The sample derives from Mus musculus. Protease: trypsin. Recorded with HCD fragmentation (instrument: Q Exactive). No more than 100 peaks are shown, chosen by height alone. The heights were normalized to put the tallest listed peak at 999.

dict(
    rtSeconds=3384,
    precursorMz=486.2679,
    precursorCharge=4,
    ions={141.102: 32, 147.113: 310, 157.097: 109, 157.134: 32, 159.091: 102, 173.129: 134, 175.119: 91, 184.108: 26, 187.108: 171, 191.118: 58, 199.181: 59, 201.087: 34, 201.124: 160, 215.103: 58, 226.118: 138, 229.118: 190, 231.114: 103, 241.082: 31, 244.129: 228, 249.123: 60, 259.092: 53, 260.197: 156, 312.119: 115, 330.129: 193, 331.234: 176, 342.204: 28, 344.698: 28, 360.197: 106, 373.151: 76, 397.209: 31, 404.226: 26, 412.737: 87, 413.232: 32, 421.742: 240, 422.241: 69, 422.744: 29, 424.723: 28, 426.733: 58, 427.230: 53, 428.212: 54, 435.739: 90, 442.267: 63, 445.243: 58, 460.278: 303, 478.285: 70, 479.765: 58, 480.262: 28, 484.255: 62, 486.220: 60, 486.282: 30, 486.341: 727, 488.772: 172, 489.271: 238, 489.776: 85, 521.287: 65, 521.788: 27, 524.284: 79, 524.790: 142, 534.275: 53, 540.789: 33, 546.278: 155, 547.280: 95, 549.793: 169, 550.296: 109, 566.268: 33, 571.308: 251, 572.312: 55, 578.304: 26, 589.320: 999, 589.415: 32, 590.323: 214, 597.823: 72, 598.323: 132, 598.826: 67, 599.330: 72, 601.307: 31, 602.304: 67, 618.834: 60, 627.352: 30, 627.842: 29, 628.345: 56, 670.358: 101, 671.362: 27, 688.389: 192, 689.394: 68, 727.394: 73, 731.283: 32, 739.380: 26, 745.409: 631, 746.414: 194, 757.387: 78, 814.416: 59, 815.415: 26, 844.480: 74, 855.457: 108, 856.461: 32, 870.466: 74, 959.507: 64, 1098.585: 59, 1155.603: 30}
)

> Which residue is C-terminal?
K = lysine.

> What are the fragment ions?
ion	m/z
y1	147.113
int VG	157.097
int SI-CO	173.129
int DV-CO	187.108
int EA	201.087
int SI	201.124
int DV	215.103
b2-H2O	226.118
int LD	229.118
int EE-H2O	241.082
b2	244.129
int EE	259.092
y2	260.197
int EEA-H2O	312.119
int EEA	330.129
y3	331.234
int ILD	342.204
y6^2+	344.698
b7-H2O^2+	426.733
int PSK[GG]	427.230
b4	428.212
b7^2+	435.739
y4-H2O	442.267
y4	460.278
b9-H2O^2+	540.789
b9^2+	549.793
b9^2+ M+1	550.296
y5-H2O	571.308
y5-H2O M+1	572.312
y5	589.320
y5 M+1	590.323
b11-H2O^2+	618.834
b11^2+	627.842
y12-NH3^2+	628.345
b5	670.358
b5 M+1	671.362
y6	688.389
y6 M+1	689.394
y7-H2O	727.394
b6-H2O	739.380
y7	745.409
y7 M+1	746.414
b6	757.387
y8	844.480
b7	870.466
y9	959.507
b9	1098.585

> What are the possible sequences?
{"KDPSK[GG]SILDVGVEEAIK": "fairly high, 95%"}

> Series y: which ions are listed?
y1, y2, y3, y4, y5, y6, y7, y8 and y9.

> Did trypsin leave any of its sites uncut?
n = 1; after K1.